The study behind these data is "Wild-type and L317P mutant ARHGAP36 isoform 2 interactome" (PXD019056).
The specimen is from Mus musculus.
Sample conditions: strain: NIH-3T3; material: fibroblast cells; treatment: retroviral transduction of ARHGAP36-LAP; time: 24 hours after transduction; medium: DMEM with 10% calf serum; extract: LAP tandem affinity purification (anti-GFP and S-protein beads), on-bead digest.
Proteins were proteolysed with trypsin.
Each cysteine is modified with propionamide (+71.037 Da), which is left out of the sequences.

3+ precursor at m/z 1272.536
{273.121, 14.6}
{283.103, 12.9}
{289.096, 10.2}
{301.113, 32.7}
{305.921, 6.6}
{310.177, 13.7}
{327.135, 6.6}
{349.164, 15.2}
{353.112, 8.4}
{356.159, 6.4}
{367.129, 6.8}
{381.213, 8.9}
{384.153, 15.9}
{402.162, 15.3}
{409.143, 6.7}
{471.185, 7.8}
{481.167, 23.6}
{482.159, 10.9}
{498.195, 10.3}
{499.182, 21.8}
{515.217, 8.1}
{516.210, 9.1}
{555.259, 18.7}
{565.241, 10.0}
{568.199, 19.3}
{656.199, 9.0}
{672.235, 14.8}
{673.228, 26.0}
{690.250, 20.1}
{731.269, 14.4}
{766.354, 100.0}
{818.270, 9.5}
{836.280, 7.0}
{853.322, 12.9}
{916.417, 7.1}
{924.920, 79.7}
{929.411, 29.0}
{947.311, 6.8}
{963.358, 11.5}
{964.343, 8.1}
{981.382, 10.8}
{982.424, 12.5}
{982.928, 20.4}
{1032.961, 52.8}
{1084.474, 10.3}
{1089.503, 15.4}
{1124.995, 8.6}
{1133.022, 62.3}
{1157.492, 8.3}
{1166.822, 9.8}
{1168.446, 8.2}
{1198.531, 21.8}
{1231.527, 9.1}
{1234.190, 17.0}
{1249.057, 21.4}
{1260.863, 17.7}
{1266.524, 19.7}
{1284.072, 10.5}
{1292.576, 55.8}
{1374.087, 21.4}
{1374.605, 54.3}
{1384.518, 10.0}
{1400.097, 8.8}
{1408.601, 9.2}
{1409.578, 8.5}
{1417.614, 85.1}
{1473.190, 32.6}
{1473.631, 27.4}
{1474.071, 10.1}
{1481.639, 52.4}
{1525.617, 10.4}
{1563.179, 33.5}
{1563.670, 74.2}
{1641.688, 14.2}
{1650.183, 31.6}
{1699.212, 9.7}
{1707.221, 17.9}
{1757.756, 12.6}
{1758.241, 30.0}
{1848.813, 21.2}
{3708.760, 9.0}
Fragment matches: y2 (310.177), y3 (381.213), y4 (555.259), y6 (766.354), y7 (929.411), y15 (1848.813), y15(2+) (924.920), y16(2+) (982.424), y17(2+) (1032.961), y18(2+) (1089.503), y19(2+) (1133.022), y20(2+) (1198.531), y21(2+) (1249.057), y22(2+) (1292.576), y23(2+) (1374.087), y24(2+) (1417.614), y25(2+) (1481.639), y26(2+) (1563.179), y27(2+) (1650.183), y28(2+) (1707.221), y29(2+) (1757.756), b3 (301.113), b4 (402.162), b5 (516.210), b6 (690.250), b7 (853.322), b8 (981.382), y15-17(2+) (916.417), y22-17(2+) (1284.072), y24-18(2+) (1408.601), y27-17(2+) (1641.688), b3-18 (283.103), b4-18 (384.153), b5-18 (498.195), b5-17 (499.182), b6-18 (672.235), b6-17 (673.228), b7-17 (836.280), b8-18 (963.358), b8-17 (964.343), a3 (273.121), prec-17(3+) (1266.524), int(NC) (289.096), y16(2+)+i (982.928), y26(2+)+i (1563.670)
Best hit: N(+0.98)GQTNCYQSYSTMSITDCRETGSSKYPNCAYK isolated at M+1 [high]
Mods: deamidation on N1
Intensity explained: 71%
Bonds covered: 20 of 31
Organism: Bos taurus
Observed mass: 3814.586 Da (M+1 peak)
Residues the ladder does not order: N1-Q3, C18-K25, P27-N28, Y31-K32